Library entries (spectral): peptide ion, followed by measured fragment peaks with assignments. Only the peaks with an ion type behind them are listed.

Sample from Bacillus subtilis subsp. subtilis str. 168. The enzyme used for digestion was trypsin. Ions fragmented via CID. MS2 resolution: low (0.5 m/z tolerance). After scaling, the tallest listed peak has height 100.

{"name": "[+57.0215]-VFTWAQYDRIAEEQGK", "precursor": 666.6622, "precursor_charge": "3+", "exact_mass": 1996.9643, "mzs": [276.14, 304.14, 405.19, 465.94, 604.70, 608.90, 612.70, 704.57, 797.65, 848.17, 912.69, 921.74], "intensities": [8, 4, 4, 2, 3, 12, 3, 17, 25, 100, 30, 19], "label": ["a2", "b2", "b3", "y8++", "y10++", "y15-H2O+++", "b9++", "y12++", "y13++", "y14++", "y15-H2O++", "y15++"]}
Confidence: fairly high